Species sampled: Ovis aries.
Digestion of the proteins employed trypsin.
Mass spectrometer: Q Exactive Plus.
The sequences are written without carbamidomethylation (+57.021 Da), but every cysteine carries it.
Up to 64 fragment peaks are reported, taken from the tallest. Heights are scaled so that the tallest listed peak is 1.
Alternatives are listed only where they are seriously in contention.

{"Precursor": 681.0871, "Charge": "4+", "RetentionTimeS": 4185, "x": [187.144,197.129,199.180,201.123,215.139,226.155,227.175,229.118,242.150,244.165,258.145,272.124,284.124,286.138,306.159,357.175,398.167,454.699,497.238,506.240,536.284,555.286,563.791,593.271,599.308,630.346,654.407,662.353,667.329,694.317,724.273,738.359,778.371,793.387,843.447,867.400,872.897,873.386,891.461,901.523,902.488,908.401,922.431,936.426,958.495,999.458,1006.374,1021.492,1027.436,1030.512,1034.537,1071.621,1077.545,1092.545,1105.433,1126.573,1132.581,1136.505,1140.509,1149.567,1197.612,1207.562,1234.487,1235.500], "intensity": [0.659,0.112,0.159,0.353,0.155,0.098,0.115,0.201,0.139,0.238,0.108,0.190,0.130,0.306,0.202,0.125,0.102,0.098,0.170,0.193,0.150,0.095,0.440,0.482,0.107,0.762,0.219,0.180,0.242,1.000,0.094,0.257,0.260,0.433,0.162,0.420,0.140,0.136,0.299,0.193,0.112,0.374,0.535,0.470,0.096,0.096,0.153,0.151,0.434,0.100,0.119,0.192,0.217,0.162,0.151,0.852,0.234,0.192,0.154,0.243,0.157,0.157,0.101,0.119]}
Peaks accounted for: {"y10": 1126.573, "y5": 630.346, "y10 2+": 563.791, "b9": 1027.436, "b8": 867.400, "int. GDI": 286.138, "b7": 738.359, "b6": 667.329, "int. VGD": 272.124, "int. PADNV": 497.238, "y11": 1197.612, "b10": 1140.509, "b5": 536.284, "int. PAD": 284.124, "int. GDIA": 357.175, "y2-H2O": 258.145, "y11 2+": 599.308, "int. PADN": 398.167, "y8": 958.495}
Ranking:
* ALVHDMAECIVGDIAPADNVPKEEK [90%]
Calculated mass: 2720.3150 Da
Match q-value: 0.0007
Peptide ends: one end was not made by the enzyme
Stretches of unproven order: A1-D5, V11-I14, P16-A17, D18-V20, P21-K25